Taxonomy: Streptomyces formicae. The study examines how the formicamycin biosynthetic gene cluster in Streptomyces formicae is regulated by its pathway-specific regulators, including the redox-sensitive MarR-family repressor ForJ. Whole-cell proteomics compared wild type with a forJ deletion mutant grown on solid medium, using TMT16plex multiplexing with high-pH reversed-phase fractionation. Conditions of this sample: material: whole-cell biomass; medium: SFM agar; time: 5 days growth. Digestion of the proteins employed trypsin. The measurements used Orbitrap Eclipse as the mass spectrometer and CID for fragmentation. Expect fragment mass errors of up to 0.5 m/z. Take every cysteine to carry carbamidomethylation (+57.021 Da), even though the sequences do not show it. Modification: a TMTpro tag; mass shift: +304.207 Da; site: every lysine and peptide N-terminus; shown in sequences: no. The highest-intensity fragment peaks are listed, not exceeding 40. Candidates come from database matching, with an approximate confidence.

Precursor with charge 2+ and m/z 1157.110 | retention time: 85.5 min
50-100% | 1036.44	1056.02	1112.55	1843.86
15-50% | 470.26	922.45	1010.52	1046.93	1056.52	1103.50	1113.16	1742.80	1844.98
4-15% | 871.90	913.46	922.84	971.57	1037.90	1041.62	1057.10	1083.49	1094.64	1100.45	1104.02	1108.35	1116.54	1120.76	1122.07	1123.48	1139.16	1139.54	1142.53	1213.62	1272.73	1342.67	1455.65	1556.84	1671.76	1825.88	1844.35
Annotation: 470.26 y(5), 971.57 y(10), 1100.45 y(11) +E, 1272.73 y(13) +TA, 1041.62 b(8), 1142.53 b(9) +T, 1213.62 b(10) +A, 1342.67 b(11) +E, 1455.65 b(12) +L, 1556.84 b(13) +T, 1671.76 b(14) +D, 1742.80 b(15) +A, 1843.86 b(16) +T, 1083.49 y(11)-NH3, 922.45 b(7)-H2O, 1825.88 b(16)-H2O
Best hit: GYATGSVTTAELTDATPAVLA
Assignment confidence: 90%
Theoretical neutral mass: 2312.2072 Da
Bond coverage: 9 of 20
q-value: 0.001
Protein: Alkaline phosphatase (KY5_4199c, A0A291QCJ4)
Position in protein: 148-168
Neutral mass: 2312.205 Da